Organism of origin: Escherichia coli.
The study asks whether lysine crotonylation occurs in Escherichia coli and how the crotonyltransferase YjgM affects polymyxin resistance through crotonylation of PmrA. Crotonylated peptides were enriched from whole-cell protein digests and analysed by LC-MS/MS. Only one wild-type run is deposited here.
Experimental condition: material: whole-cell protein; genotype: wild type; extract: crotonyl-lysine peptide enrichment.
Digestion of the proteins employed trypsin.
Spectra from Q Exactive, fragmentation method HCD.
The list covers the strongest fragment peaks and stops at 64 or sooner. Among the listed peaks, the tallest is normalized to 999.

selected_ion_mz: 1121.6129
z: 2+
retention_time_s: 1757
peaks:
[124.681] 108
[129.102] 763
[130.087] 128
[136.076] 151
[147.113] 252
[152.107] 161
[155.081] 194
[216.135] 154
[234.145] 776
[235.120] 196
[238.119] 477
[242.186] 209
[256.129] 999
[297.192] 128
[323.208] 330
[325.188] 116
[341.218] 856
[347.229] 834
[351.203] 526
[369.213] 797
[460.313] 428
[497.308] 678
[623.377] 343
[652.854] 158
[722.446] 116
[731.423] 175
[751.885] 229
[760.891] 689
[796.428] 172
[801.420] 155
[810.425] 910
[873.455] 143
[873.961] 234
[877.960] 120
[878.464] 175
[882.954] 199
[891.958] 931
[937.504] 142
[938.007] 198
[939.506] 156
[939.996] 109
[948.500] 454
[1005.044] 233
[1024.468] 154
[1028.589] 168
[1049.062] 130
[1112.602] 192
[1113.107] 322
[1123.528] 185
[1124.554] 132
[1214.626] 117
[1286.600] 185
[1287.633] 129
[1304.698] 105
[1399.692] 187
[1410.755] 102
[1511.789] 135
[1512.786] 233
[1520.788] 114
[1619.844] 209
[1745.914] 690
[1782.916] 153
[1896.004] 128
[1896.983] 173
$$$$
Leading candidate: PGTIKPHTK[+68.0262]FESEVYILSK, probability 90%
Intensity explained: 85%
Backbone bonds with an ion: 14 of 18
Precursor neutral mass: 2241.211 Da
Stretches of unproven order: P1-G2, P6-H7, F10-E11, S12-E13
Ion assignments:
| m/z | ion |
|---|---|
| 129.102 | y(1)-H2O |
| 130.087 | y(1)-NH3 |
| 136.076 | imm. Y |
| 147.113 | y(1) |
| 155.081 | b(2) |
| 216.135 | y(2)-H2O |
| 234.145 | y(2) |
| 235.120 | PH internal |
| 238.119 | b(3)-H2O |
| 242.186 | IK internal |
| 256.129 | b(3) |
| 341.218 | a(4) |
| 347.229 | y(3) |
| 351.203 | b(4)-H2O |
| 369.213 | b(4) |
| 460.313 | y(4) |
| 497.308 | b(5) |
| 623.377 | y(5) |
| 652.854 | b(11)++ |
| 722.446 | y(6) |
| 731.423 | b(7) |
| 751.885 | b(13)-H2O++ |
| 760.891 | b(13)++ |
| 801.420 | b(14)-H2O++ |
| 810.425 | b(14)++ |
| 873.455 | y(14)++ |
| 873.961 | y(14)++ 13C |
| 882.954 | b(15)-H2O++ |
| 891.958 | b(15)++ |
| 937.504 | y(15)++ |
| 938.007 | y(15)++ 13C |
| 948.500 | b(16)++ |
| 1005.044 | b(17)++ |
| 1028.589 | b(9) |
| 1112.602 | parent-H2O++ |
| 1113.107 | parent-NH3++ |
| 1214.626 | y(10) |
| 1304.698 | b(11) |
| 1410.755 | y(11) |
| 1511.789 | y(12) |
| 1512.786 | y(12) 13C |
| 1520.788 | b(13) |
| 1619.844 | b(14) |
| 1745.914 | y(14) |
| 1782.916 | b(15) |
| 1896.004 | b(16) |